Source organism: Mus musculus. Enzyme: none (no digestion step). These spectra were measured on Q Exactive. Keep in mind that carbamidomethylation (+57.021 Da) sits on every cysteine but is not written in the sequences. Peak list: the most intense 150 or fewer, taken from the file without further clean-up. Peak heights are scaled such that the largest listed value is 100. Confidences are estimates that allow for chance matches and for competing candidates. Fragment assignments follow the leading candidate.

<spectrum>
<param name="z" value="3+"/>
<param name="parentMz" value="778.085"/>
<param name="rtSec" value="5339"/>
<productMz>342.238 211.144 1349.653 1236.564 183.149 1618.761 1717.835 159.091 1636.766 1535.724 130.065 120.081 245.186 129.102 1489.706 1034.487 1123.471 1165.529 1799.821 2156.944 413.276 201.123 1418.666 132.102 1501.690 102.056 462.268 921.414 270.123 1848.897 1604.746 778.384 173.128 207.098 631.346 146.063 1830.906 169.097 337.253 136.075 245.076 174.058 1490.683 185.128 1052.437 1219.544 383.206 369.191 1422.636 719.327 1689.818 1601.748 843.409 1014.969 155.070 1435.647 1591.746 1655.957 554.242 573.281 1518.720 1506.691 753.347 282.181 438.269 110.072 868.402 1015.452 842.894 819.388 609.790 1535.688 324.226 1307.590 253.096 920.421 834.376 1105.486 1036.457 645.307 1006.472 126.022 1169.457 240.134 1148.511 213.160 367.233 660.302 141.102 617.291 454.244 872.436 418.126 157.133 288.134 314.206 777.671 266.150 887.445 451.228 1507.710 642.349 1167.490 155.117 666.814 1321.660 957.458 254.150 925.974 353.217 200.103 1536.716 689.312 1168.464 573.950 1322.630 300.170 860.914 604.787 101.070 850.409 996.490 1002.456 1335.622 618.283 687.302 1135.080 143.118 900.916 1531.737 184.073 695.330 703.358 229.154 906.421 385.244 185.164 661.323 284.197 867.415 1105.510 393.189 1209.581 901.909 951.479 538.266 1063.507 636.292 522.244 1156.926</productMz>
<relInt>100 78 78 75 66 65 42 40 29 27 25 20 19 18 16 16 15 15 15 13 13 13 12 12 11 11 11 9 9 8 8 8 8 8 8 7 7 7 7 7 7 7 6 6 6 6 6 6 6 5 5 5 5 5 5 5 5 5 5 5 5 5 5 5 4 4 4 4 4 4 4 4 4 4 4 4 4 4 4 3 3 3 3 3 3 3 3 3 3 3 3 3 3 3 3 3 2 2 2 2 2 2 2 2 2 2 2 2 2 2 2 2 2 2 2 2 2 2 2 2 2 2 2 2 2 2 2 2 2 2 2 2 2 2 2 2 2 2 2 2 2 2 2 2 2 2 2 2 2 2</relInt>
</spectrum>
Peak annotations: {"132.102": "y1 +L", "245.186": "y2 +L", "342.238": "y3 +P", "413.276": "y4 +A", "201.123": "b2 +LS", "906.421": "b8", "1034.487": "b9 +Q", "1165.529": "b10 +M", "1236.564": "b11 +A", "1349.653": "b12 +L", "1535.724": "b13 +W", "1636.766": "b14 +T", "324.226": "y3-H2O", "1148.511": "b10-NH3", "1219.544": "b11-NH3", "666.814": "b12-NH3^2", "1518.720": "b13-NH3", "1618.761": "b14-H2O", "1717.835": "b15-H2O", "1830.906": "b16-H2O", "951.479": "b17-H2O^2", "173.128": "a2", "1321.660": "a12", "141.102": "int AP-CO", "157.133": "int AL-CO", "169.097": "int AP", "183.149": "int PL-CO", "185.128": "int AL", "185.164": "int VL-CO", "200.103": "int AQ", "211.144": "int PL", "213.160": "int VL", "240.134": "int AAP", "245.076": "int DE", "270.123": "int WT-H2O", "282.181": "int APL", "284.197": "int VLA", "288.134": "int WT", "300.170": "int LW", "314.206": "int TVL", "353.217": "int LAAP", "385.244": "int TVLA", "101.070": "imm Q", "102.056": "imm E", "120.081": "imm F", "159.091": "imm W", "1536.716": "b13+i"}
Ranked matches:
1. LSFDESRAQMALWTVLAAPLL [firm]
Mods: none | Formula: C107H170N26O30S | Intensity explained: 63% | Cleavages seen: 12 of 20 | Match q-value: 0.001 | From protein: Alpha-N-acetylgalactosaminidase (Naga, Q9QWR8) | Residues: 261-281 | Measured neutral mass: 2331.233 Da